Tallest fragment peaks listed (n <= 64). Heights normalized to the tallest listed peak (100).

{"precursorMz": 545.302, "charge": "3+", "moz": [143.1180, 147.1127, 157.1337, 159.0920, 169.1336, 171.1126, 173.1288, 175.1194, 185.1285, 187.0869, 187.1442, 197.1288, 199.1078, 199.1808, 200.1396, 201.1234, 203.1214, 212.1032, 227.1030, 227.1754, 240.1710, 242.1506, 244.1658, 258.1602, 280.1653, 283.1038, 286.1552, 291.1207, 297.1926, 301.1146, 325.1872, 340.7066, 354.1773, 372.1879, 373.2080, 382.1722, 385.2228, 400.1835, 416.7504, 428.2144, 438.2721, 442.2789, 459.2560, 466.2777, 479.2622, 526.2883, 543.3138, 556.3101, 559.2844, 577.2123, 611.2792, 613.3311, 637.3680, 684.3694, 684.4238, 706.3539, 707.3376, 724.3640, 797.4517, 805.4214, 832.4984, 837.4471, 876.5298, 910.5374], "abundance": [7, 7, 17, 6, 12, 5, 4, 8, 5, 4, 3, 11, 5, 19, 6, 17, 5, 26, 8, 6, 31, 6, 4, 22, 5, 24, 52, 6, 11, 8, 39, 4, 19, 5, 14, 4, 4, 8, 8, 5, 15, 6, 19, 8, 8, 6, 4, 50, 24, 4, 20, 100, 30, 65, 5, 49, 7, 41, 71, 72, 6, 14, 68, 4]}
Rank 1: EGNVPNIIIAGPPGTGK
ID confidence: secure, 99%
Lower-ranked matches: -
Calculated monoisotopic mass: 1632.8835 Da | Matched intensity: 57% | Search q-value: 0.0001 | Protein: Replication factor C subunit 2 (Rfc2, Q9WUK4) | Protein positions: 61-77 | Protein's organism: Mus musculus | Measured neutral mass: 1632.884 Da
Annotated peaks:
147.1127 y1
157.1337 internal IA-CO
169.1336 internal VP-CO
185.1285 internal IA
197.1288 internal VP
199.1808 internal II-CO
212.1032 internal PN
227.1754 internal II
242.1506 internal IAG
283.1038 b3-H2O
301.1146 b3
325.1872 internal PNI
372.1879 a4
382.1722 b4-H2O
400.1835 b4
438.2721 internal PNII
459.2560 y5
556.3101 y6
611.2792 b6
613.3311 y7
684.3694 y8
706.3539 b7-H2O
707.3376 b7-NH3
724.3640 b7
797.4517 y9
837.4471 b8
910.5374 y10

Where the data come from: The biological source of the sample is Mus musculus. Experimental condition: material: RNA pull-down eluate from differentiated neuronal cell lysate; extract: desthiobiotinylated RNA affinity purification. Digest: trypsin. Measured on Q Exactive HF. Fragment m/z values are singly charged equivalents where a charge could be assigned, and as recorded otherwise.